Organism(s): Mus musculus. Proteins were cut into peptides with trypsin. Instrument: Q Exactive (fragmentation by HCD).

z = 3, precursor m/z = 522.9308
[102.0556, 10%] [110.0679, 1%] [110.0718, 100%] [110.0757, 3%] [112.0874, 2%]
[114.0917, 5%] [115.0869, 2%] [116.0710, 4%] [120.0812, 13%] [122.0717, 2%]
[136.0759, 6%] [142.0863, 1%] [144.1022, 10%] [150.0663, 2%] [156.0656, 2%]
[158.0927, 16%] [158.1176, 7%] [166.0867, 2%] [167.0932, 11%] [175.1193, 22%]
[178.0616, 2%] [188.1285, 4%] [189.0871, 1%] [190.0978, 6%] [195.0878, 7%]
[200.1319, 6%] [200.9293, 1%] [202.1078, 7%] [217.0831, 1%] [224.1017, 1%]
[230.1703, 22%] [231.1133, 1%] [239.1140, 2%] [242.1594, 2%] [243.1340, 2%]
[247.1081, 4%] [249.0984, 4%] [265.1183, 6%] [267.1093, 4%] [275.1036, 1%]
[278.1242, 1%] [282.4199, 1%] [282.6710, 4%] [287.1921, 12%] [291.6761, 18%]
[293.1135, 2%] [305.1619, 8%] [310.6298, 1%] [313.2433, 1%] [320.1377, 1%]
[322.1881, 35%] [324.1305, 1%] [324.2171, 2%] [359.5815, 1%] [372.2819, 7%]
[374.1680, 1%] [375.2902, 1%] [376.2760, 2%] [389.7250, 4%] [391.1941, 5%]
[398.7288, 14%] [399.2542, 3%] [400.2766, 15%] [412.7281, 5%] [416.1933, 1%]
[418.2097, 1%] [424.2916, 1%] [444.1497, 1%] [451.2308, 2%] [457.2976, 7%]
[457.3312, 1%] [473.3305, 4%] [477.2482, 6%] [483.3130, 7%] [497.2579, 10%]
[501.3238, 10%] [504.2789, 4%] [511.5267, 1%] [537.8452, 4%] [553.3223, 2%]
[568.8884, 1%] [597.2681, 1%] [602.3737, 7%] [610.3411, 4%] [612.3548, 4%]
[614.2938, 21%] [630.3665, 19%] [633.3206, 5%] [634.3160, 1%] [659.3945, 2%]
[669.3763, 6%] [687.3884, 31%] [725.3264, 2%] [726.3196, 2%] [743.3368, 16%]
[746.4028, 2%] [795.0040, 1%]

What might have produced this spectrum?
(tmt)-GLTEGHEYEFR 99%

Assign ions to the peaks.
175.1193 = y1; 322.1881 = y2; 451.2308 = y3; 614.2938 = y4; 743.3368 = y5; 287.1921 = b1; 400.2766 = b2; 501.3238 = b3; 630.3665 = b4; 687.3884 = b5; 412.7281 = b6^2+; 477.2482 = b7^2+; 158.0927 = y1-NH3; 305.1619 = y2-NH3; 597.2681 = y4-NH3; 725.3264 = y5-H2O; 483.3130 = b3-H2O; 612.3548 = b4-H2O; 669.3763 = b5-H2O; 372.2819 = a2; 473.3305 = a3; 602.3737 = a4; 659.3945 = a5; 167.0932 = internal-GH-CO; 195.0878 = internal-GH; 239.1140 = internal-HE-CO; 249.0984 = internal-HE-H2O; 265.1183 = internal-EY-CO; 267.1093 = internal-HE; 275.1036 = internal-EY-H2O; 293.1135 = internal-EY; 324.1305 = internal-EGH; 102.0556 = imm(E); 110.0718 = imm(H); 112.0874 = imm(R-NH3); 120.0812 = imm(F); 136.0759 = imm(Y); 230.1703 = cleaved tag

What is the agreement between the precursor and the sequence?
The m/z calculates to 522.9298, so the error is +1.8 ppm.